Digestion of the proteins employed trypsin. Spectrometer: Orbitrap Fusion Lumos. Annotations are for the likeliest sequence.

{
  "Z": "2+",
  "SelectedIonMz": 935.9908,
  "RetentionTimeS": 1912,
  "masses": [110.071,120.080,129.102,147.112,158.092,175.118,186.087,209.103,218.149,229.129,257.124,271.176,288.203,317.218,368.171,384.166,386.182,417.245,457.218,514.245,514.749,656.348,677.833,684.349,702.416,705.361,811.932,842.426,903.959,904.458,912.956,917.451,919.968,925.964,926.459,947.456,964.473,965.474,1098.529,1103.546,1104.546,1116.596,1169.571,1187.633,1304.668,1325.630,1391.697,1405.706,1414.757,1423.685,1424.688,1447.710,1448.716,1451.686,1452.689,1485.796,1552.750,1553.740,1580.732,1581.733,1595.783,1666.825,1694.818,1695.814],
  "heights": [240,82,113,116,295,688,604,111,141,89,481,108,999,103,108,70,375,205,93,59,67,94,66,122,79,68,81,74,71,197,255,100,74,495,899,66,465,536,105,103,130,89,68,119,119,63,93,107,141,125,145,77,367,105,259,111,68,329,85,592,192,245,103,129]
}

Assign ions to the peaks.
110.071 [imm(H)]; 120.080 [imm(F)]; 129.102 [y1-H2O]; 147.112 [y1]; 218.149 [y2]; 317.218 [y3]; 368.171 [b3-H2O]; 386.182 [b3]; 457.218 [b4]; 514.245 [b5]; 656.348 [a7]; 677.833 [b15^2]; 684.349 [b7]; 702.416 [y7]; 811.932 [y18^2]; 1098.529 [b12]; 1116.596 [y12]; 1169.571 [b13]; 1187.633 [y13]; 1414.757 [y16]; 1423.685 [b16-H2O]; 1424.688 [b16-H2O iso1]; 1485.796 [y17]

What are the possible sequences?
1) TFHAGGIASNAAANASIVAK	secure
Probable co-eluting peptide: NAAFGSTVRPYSAEELR (2+), giving 175.118 [y1]; 186.087 [b2]; 257.124 [b3]; 288.203 [y2]; 417.245 [y3]; 904.458 [b9]; 964.473 [y8]; 1451.686 [b14]; 1580.732 [b15]